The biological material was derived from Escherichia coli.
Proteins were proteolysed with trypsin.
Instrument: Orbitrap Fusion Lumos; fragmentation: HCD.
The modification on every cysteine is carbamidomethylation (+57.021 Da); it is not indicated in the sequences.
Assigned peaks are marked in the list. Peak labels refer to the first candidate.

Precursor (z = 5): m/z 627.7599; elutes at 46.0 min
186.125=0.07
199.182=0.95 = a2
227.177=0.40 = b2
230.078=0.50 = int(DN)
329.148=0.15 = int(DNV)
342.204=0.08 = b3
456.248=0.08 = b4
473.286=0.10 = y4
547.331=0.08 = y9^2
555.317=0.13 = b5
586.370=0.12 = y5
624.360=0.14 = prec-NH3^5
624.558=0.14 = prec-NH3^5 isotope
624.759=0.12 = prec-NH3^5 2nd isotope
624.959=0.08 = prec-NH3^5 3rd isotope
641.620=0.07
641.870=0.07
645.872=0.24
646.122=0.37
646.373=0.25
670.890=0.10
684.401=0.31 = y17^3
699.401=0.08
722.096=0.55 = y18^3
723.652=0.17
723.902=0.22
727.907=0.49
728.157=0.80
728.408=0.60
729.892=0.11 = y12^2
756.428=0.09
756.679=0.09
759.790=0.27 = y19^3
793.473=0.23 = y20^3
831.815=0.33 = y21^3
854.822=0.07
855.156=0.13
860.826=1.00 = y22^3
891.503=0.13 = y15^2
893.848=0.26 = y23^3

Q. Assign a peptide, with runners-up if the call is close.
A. LIDNVSDTLILRPLISYDKEHIINLAR, 99%

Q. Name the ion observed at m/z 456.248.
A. m/z: 456.248 | Ion: b4 | Description: the first 4 residues (LIDN), charge 1+